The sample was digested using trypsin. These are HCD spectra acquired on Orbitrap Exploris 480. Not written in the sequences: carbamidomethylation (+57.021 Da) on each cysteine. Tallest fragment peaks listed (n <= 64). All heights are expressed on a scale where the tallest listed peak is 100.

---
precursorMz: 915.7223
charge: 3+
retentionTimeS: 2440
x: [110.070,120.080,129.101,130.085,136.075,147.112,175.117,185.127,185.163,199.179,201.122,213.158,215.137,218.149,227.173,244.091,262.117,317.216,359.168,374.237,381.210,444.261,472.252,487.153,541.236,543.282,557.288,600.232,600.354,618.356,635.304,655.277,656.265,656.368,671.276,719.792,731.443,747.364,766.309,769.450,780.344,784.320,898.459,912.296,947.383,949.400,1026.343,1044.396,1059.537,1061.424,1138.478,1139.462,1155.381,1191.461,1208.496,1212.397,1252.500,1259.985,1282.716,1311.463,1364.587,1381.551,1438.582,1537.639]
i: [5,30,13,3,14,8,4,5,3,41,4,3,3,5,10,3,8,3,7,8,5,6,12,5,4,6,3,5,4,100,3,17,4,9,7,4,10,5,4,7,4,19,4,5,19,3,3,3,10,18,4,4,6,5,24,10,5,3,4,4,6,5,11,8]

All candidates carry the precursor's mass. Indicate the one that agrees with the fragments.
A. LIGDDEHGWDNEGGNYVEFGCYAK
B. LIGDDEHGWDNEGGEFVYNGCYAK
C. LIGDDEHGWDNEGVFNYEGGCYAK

Answer: C (LIGDDEHGWDNEGVFNYEGGCYAK). Match counts for b and y ions: 13 for A, 13 for B and 19 for C.

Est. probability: 99%
Fragment matches: immonium H at 110.070, immonium F at 120.080, y(1)-H2O at 129.101, y(1)-NH3 at 130.085, immonium Y at 136.075, y(1) at 147.112, a(2) at 199.179, y(2)-NH3 at 201.122, y(2) at 218.149, b(2) at 227.173, int(NE) at 244.091, int(FN) at 262.117, y(3) at 381.210, y(4) at 541.236, y(6) at 655.277, b(13)(2+) at 719.792, y(7)-H2O at 766.309, b(7) at 780.344, y(7) at 784.320, y(8) at 947.383, y(9)-NH3 at 1044.396, y(9) at 1061.424, b(10) at 1138.478, y(10)-NH3 at 1191.461, y(10) at 1208.496, b(11) at 1252.500, y(22)(2+) at 1259.985, y(12) at 1364.587, b(12) at 1381.551, b(13) at 1438.582, b(14) at 1537.639